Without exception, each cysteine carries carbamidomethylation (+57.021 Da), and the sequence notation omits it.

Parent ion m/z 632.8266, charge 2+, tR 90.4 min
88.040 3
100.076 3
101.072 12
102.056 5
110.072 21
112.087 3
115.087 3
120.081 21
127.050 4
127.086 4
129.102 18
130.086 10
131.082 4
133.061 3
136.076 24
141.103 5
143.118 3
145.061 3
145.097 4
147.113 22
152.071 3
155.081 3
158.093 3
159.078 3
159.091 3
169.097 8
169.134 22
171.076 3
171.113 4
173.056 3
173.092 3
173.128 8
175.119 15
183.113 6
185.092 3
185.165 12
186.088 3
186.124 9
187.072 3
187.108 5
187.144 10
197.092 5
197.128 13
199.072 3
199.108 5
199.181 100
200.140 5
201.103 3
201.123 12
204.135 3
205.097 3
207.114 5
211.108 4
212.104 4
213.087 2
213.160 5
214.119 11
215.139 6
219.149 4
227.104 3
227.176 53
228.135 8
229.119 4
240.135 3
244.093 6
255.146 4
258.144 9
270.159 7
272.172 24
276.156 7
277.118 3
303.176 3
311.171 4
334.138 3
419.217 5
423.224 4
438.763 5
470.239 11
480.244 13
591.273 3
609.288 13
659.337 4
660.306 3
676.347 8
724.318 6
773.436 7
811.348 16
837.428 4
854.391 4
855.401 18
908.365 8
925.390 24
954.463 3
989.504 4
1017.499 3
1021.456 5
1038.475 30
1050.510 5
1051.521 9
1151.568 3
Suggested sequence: LLLNSDEGFEK (confidence 99%)
Mods: none; Elemental formula: C56H89N13O20; Theoretical neutral mass: 1263.6347 Da; Explained intensity: 47%; Measured neutral mass: 1263.639 Da; Termini: one end was not made by the enzyme
Labelled peaks:
88.040: immonium D
102.056: immonium E
120.081: immonium F
129.102: y1-H2O
130.086: y1-NH3
147.113: y1
159.078: EG-CO internal
187.072: EG internal
199.181: a2
200.140: LN-CO internal
205.097: GF internal
227.176: b2
228.135: LN internal
258.144: y2-H2O
276.156: y2
277.118: FE internal
334.138: EGF internal
423.224: y3
480.244: y4
591.273: y5-H2O
609.288: y5
724.318: y6
811.348: y7
908.365: y8-NH3
925.390: y8
1021.456: y9-NH3
1038.475: y9
1151.568: y10

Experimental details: The study covers Caenorhabditis elegans and Homo sapiens. Digest: trypsin. The measurements used Q Exactive HF as the mass spectrometer and HCD for fragmentation.